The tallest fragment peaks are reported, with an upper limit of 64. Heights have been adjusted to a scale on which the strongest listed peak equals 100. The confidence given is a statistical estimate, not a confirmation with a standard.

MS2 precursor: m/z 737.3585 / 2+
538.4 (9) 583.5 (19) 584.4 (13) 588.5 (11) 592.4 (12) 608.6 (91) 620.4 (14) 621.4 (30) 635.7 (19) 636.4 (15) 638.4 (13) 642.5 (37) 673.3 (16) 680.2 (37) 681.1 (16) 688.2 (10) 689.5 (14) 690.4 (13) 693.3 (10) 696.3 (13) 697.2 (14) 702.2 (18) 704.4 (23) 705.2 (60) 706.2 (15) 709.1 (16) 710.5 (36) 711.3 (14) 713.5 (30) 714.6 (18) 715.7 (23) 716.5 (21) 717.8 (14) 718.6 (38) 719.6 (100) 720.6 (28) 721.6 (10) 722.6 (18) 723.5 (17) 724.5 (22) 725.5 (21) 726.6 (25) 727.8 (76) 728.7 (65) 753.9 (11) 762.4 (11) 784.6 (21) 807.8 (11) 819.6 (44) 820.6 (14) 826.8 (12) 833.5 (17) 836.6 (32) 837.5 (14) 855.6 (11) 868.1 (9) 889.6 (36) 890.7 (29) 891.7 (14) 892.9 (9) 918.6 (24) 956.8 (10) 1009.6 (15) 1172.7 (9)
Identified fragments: 718.6 (y7), 819.6 (y8), 918.6 (y9), 608.6 (y12^2), 538.4 (b5-H2O), 820.6 (y8 13C)
Best match: EEPAEVTSAAVQDK
Estimated confidence: fairly confident
Mods: none | Calculated monoisotopic mass: 1472.6995 Da | Mass error: +2.0 ppm | Explained intensity: 15% | Bond coverage: 4 of 13 | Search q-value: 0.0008 | Observed mass: 1472.702 Da | Stretches of unproven order: P3-E5, S8-K14

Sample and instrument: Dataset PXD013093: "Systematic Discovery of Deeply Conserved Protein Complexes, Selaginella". The sample was obtained from Selaginella moellendorffii. Conditions of this sample: run type: fraction series; material: green tissue; extract: native protein extract, size exclusion chromatography; fraction: SEC fraction 04. Protease used: trypsin. Note that the instrument was Orbitrap Fusion Lumos. Fragment m/z values are accurate only to about 0.5.